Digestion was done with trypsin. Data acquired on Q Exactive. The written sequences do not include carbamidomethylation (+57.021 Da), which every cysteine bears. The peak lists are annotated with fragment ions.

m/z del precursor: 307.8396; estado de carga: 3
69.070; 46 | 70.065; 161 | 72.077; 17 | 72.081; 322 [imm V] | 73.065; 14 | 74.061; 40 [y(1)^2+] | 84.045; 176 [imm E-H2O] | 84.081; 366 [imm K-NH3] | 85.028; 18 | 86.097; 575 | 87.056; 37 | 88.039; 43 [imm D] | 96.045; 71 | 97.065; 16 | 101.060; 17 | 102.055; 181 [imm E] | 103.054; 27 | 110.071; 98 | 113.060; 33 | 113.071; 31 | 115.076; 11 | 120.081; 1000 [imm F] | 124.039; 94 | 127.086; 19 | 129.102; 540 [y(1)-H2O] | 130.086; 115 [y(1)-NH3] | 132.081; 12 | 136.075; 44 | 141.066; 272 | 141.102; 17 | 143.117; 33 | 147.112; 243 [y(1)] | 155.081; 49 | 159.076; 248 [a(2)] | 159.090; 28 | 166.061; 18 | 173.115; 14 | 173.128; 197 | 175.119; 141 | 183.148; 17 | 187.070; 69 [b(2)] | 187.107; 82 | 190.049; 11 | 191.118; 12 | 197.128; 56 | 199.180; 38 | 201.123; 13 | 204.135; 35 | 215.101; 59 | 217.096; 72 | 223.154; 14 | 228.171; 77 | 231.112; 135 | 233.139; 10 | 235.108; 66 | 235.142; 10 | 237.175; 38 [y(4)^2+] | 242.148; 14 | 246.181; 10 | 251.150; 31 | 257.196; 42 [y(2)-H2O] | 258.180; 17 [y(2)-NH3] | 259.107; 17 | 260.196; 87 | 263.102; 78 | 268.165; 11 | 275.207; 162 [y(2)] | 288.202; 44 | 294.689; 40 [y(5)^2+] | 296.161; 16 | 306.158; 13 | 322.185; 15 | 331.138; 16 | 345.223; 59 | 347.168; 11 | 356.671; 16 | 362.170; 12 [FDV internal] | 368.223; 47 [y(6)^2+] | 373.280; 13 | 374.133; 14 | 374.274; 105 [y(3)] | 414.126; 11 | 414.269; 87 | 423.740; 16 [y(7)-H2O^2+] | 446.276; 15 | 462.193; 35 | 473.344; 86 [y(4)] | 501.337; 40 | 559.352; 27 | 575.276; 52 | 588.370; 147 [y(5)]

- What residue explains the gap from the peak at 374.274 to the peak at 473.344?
  The separation is 99.070, consistent with valine (V) at residue mass 99.068.

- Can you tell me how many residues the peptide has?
  The peptide has 8 residues.

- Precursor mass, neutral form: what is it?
  The neutral mass is 920.497 Da, from (m/z − 1.00728) × 3.

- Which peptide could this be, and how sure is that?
  GEFDVVKK
Match confidence: secure, 99%

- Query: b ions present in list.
  b2.

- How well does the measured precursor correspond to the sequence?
  Against the calculated m/z of 307.8395, the error is +0.3 ppm.

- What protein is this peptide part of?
  Poly [ADP-ribose] polymerase (MEDL_43402, A0A8S3TGB5), residues 483 to 490.